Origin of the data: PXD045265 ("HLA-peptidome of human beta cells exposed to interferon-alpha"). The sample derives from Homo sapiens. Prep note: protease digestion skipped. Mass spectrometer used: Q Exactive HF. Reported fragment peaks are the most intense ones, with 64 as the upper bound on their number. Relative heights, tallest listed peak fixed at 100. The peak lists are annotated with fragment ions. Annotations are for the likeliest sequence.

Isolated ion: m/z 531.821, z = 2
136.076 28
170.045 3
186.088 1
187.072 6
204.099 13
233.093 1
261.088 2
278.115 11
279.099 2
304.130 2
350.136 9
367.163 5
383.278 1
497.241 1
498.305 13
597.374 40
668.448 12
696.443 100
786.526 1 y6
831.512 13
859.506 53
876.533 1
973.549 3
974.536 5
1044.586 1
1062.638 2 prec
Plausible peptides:
  FEWVIKKI	uncertain
Neutral mass: 1061.627 Da
Probable co-eluting peptide: RIIDVVYNA (2+, m/z 531.80): 204.10 [y2]; 367.16 [y3]; 383.28 [b3]; 498.31 [b4]; 597.37 [b5]; 696.44 [b6]; 859.51 [b7]; 973.55 [b8]